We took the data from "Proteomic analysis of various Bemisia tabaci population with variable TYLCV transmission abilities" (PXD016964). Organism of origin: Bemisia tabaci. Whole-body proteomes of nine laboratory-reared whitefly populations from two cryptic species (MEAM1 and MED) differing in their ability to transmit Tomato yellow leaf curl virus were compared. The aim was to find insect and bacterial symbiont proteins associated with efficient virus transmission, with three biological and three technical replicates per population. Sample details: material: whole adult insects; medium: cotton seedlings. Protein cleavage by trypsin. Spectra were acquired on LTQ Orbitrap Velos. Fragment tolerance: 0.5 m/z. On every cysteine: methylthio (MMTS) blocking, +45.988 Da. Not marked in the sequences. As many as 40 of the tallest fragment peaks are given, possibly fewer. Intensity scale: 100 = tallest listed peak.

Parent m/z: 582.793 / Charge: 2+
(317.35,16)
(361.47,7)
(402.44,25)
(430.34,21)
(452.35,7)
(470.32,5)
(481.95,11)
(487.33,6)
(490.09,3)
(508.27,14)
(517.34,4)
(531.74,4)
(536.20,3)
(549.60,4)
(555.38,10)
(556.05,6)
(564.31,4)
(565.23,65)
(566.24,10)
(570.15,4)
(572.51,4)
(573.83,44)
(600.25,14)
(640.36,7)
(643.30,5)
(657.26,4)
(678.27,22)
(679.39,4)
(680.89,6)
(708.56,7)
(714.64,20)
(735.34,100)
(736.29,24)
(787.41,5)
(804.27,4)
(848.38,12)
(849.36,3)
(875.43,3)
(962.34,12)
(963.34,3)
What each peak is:
* 508.27 = y4
* 565.23 = y5
* 678.27 = y6
* 735.34 = y7
* 848.38 = y8
* 962.34 = y9
* 481.95 = y9²⁺
* 517.34 = y10²⁺
* 317.35 = b3
* 430.34 = b4
* 487.33 = b5
* 600.25 = b6
* 657.26 = b7
* 804.27 = b8
* 875.43 = b9
* 470.32 = b5-NH3
* 640.36 = b7-NH3
* 787.41 = b8-NH3
* 573.83 = precursor-H2O²⁺
* 566.24 = y5 iso1
* 679.39 = y6 iso1
* 736.29 = y7 iso1
* 849.36 = y8 iso1
* 963.34 = y9 iso1
Matches:
1. MANIGLGFADR | 0.99
PTMs: none
Theoretical neutral mass: 1163.5757 Da
Share of listed intensity explained: 78%
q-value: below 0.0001
Protein: NECAP PHear domain-containing protein (BEMITA_LOCUS1883, A0A9P0EZT6)
Taxon: Bemisia tabaci
Measured neutral mass: 1163.571 Da
Stretches of unproven order: D10-R11